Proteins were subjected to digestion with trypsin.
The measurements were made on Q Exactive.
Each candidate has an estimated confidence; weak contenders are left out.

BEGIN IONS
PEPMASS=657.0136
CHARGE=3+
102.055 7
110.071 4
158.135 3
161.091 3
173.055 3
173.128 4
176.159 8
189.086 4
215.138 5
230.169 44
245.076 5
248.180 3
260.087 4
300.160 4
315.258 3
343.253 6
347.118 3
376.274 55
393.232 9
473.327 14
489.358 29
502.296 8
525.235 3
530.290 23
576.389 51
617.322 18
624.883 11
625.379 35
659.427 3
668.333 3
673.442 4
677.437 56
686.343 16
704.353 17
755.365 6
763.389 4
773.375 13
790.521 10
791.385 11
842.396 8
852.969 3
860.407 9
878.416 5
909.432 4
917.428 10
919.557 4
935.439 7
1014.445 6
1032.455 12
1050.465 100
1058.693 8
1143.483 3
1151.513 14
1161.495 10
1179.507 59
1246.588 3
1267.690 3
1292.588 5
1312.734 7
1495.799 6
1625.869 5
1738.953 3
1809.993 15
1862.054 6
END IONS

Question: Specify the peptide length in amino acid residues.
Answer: Peptide length = 14 residues.

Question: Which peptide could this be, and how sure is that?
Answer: {"[TMT6plex]-YHSSSSGDELTSLK[TMT6plex]": "99%"}

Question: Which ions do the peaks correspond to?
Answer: 102.06: imm(E), 110.07: imm(H), 161.09: TS-CO internal, 173.06: GD internal, 189.09: TS internal, 215.14: LT internal, 230.17: whole tag, 245.08: DE internal, 260.09: SGD internal, 300.16: b3-H2O^2, 347.12: SSGD internal, 376.27: y1, 393.23: b1, 489.36: y2, 502.30: a2, 530.29: b2, 576.39: y3, 617.32: b3, 659.43: y4-H2O, 677.44: y4, 686.34: b4-H2O, 704.35: b4, 763.39: a5, 773.38: b5-H2O, 790.52: y5, 791.39: b5, 860.41: b6-H2O, 878.42: b6, 917.43: b7-H2O, 919.56: y6, 935.44: b7, 1032.46: b8-H2O, 1050.47: b8, 1151.51: a9, 1161.50: b9-H2O, 1179.51: b9, 1292.59: b10

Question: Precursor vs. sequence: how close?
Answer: The expected m/z is 657.0141, making the error -0.8 ppm.